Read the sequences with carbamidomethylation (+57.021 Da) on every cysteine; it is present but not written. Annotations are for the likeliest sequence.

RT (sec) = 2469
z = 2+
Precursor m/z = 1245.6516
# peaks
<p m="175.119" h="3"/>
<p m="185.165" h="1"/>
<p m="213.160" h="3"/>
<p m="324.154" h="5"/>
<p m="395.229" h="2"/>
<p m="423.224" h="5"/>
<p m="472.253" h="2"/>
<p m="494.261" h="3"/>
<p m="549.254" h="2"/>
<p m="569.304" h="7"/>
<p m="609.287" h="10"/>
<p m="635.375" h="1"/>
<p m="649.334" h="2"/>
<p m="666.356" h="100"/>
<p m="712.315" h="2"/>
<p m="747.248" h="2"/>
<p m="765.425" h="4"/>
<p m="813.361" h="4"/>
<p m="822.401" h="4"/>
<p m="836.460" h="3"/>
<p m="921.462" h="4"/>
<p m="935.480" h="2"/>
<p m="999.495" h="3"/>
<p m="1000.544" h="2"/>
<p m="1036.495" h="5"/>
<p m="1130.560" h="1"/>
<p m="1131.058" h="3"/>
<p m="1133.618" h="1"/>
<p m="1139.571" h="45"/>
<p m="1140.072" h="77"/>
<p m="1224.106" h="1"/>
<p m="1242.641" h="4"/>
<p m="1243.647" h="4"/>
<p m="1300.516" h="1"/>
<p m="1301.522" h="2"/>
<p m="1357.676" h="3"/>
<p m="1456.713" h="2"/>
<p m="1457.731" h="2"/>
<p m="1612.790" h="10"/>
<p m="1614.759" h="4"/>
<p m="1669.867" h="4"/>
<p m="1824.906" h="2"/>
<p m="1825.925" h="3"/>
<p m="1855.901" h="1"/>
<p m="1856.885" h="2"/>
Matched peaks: {"175.119": "y1 +R", "472.253": "y4 +PAE", "569.304": "y5 +P", "666.356": "y6 +P", "765.425": "y7 +V", "836.460": "y8 +A", "1242.641": "y12", "1357.676": "y13 +D", "1669.867": "y17", "1855.901": "y19 +AD", "1139.571": "y23²⁺", "213.160": "b2 +VL", "635.375": "b6", "935.480": "b10", "1133.618": "b12 +VV", "649.334": "y6-NH3", "1130.560": "y23-H2O²⁺", "1131.058": "y23-NH3²⁺", "185.165": "a2", "324.154": "int PPE", "423.224": "int PPEV", "494.261": "int PPEVA", "609.287": "int PPEVAD", "1140.072": "y23²⁺+i", "1243.647": "y12+i"}
Potential peptides:
  VLPPEVADGGVVDSGVYAVPPPAER 99%
Calculated monoisotopic mass: 2489.2802 Da; Matched intensity: 83%; Cleavages seen: 12 of 24; Protein: Breast cancer anti-estrogen resistance protein 1 (BCAR1, P56945); Organism: Homo sapiens; Precursor neutral mass: 2489.289 Da; Order not fixed by the main ion series: V1-L2, P3-V6, A7-D8, S14-Y17, P22-E24

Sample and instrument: organism=Homo sapiens. Sample details: strain: HUVEC; material: endothelial cell lysate immunoprecipitate; genotype: wild-type p130Cas overexpression; treatment: VEGF; time: 60 min; extract: p130Cas IP; method: nanoLC-MS/MS Q Exactive, label-free DDA. For digestion, trypsin was used. The peptide ions were fragmented by HCD.